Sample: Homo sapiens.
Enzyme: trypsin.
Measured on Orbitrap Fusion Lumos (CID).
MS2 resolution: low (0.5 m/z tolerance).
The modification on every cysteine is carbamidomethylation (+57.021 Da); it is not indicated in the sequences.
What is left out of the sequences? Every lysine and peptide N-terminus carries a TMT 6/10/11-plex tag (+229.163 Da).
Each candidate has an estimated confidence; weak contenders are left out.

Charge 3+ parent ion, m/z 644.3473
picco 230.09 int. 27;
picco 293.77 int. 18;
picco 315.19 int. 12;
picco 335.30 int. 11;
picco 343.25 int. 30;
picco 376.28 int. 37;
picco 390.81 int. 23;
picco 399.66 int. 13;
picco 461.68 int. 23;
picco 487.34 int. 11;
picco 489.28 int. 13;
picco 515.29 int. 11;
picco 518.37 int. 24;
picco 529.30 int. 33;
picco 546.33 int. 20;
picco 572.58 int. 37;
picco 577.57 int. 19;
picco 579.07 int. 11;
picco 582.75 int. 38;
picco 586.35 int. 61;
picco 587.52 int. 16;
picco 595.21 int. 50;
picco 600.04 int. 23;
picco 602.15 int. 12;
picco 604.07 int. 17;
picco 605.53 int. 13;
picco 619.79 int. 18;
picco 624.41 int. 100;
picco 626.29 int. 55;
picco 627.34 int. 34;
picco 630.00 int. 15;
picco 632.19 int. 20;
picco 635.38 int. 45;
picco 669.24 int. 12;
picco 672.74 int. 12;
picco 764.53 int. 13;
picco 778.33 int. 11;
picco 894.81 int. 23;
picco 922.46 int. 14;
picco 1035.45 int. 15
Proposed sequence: HPISEELET(+79.97)PIK
Assignment confidence: 0.99
PTMs: phosphorylation on T9
Molecular formula: C78[13C]8H142N17[15N]2O28P
Intensity explained: 41%
Cleavages seen: 7 of 11
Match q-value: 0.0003
Protein match: DNA topoisomerase 2-binding protein 1 (TOPBP1, Q92547)
Observed mass: 1930.020 Da
Order not fixed by the main ion series: H1-I3, S4-E6
Peak labels:
376.28 y1
489.28 y2
586.35 y3
293.77 y3²⁺
577.57 b3
922.46 b6
461.68 b6²⁺
1035.45 b7
518.37 b7²⁺
582.75 b8²⁺
778.33 b11²⁺
335.30 y4-H3PO4²⁺
624.41 b9-H3PO4²⁺
587.52 y3 13C